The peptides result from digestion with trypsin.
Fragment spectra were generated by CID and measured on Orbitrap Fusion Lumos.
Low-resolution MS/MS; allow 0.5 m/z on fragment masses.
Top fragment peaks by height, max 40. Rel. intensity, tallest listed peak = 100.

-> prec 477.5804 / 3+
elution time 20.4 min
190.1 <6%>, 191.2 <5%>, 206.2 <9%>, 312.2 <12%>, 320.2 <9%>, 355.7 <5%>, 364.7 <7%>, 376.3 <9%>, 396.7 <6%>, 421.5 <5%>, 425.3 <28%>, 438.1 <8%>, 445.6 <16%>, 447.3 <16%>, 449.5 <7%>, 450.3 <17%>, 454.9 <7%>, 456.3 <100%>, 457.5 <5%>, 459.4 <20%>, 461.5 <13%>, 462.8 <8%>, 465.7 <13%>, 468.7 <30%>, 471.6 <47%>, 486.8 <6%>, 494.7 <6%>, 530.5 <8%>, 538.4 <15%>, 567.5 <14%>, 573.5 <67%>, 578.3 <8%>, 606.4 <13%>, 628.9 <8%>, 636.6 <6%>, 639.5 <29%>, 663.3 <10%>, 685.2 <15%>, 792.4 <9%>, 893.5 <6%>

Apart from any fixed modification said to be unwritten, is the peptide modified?
Yes. Present: a TMT 6/10/11-plex tag on the N-terminus and oxidation on M3.

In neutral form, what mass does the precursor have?
Neutral mass: 1429.719 Da; formula: (m/z − 1.00728) × 3.

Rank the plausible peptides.
[TMT6plex]-NDM[Oxidation]GETLLHR
Conf.: 99%

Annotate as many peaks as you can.
312.2 -> y2 | 320.2 -> y5++ | 396.7 -> b5++ | 425.3 -> y3 | 447.3 -> b6++ | 459.4 -> b2 | 471.6 -> precursor-H2O+++ | 486.8 -> y8++ | 494.7 -> b7-H2O++ | 538.4 -> y4 | 578.3 -> a3 | 606.4 -> b3 | 628.9 -> b9++ | 639.5 -> y5 | 663.3 -> b4 | 792.4 -> b5 | 893.5 -> b6

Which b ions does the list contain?
b2, b3, b4, b5, b6 and b9.

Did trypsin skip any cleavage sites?
No missed cleavages.

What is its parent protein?
Tonsoku-like protein (TONSL, Q96HA7), residues 526 to 535.

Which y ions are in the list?
y2, y3, y4, y5 and y8.